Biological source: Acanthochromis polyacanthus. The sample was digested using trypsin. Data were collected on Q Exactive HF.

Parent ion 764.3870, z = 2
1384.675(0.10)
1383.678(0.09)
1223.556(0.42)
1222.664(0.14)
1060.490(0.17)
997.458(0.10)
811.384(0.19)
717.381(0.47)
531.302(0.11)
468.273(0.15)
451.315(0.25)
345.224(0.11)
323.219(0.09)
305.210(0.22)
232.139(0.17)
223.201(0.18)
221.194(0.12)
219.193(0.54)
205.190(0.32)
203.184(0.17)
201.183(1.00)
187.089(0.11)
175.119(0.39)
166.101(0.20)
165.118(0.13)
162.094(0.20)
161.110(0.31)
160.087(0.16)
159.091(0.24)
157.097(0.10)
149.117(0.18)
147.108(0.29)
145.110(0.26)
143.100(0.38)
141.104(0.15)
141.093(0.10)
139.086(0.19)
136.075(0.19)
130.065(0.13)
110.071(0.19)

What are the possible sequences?
(itraq8)-YNNDWWIGR
Confidence: 0.99

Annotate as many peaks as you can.
175.12 y1, 232.14 y2, 345.22 y3, 531.30 y4, 717.38 y5, 1060.49 y8, 468.27 b1, 811.38 b4, 997.46 b5, 136.08 Y immonium, 159.09 W immonium, 305.21 cleaved tag

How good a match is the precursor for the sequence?
Calculated m/z 764.3859 implies an error of +1.4 ppm.

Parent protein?
Voltage-dependent L-type calcium channel subunit beta-1 (A0A3Q1EKQ1), residues 142 to 150; the same sequence is also encoded elsewhere (other genes: 4).